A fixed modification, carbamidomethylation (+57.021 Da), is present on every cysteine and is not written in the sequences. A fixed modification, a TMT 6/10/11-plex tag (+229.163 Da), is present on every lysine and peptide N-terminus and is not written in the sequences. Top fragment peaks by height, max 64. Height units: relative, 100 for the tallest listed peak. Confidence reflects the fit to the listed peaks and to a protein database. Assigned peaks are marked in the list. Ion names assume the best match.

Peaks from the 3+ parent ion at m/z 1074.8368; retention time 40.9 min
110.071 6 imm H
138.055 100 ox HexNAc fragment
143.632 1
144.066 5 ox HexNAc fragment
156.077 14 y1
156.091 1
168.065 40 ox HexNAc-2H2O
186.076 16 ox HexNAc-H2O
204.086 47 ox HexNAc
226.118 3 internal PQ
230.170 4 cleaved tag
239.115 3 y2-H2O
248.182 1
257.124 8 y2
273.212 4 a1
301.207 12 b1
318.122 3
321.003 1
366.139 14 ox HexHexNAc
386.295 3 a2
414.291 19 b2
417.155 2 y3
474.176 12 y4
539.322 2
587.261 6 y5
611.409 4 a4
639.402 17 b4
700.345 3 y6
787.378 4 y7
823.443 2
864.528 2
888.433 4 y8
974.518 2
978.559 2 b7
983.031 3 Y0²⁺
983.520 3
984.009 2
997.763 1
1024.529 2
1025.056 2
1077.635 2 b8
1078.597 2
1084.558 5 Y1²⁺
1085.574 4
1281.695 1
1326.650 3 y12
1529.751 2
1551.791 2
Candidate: ALPQPQN[Glycan:HexNAc3Hex4]VTSLLGCTH
Probability correct: 0.90
Modified residues: an N-glycan of composition HexNAc3Hex4 on N7; Elemental formula: C130[13C]4H221N26[15N]O61S; Calculated mass: 3221.4847 Da; Mass error: +1.2 ppm; Cleavages seen: 12 of 15; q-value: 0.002; Organism: Homo sapiens

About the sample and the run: The sample was obtained from Homo sapiens. Digestion was done with trypsin. Which instrument and fragmentation? Orbitrap Exploris 480 and HCD.